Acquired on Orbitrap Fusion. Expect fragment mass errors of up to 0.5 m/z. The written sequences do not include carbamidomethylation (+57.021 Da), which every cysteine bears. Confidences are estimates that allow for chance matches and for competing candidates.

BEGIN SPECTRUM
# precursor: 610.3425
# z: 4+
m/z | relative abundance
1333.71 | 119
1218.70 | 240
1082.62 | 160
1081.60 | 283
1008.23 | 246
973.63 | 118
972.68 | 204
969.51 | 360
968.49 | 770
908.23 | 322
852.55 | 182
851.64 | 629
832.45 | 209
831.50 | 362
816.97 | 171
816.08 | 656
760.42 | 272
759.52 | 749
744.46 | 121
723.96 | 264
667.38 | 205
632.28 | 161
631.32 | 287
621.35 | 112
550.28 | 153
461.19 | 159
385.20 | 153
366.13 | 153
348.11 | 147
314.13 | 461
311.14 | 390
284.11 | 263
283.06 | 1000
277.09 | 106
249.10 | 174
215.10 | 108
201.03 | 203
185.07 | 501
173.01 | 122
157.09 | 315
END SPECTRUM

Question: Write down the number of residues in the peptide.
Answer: Residues: 21.

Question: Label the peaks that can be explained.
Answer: 185.07 -> y1 +R[+10.0083] | 348.11 -> y2 +Y | 461.19 -> y3 +I | 631.32 -> y5 +GI | 744.46 -> y6 +L | 831.50 -> y7 +S | 968.49 -> y8 +H | 1081.60 -> y9 +L | 1218.70 -> y10 +H | 1333.71 -> y11 +D | 667.38 -> y11²⁺ | 723.96 -> y12²⁺ +L | 759.52 -> y13²⁺ +A | 816.08 -> y14²⁺ +L | 851.64 -> y15²⁺ +A | 908.23 -> y16²⁺ +L | 972.68 -> y17²⁺ +E | 1008.23 -> y18²⁺ +A | 311.14 -> b2 +FY | 283.06 -> a2 | 832.45 -> y7+i | 969.51 -> y8+i | 1082.62 -> y9+i

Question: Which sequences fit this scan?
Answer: FYLAELALALDHLHSLGIIYR[+10.0083] [secure]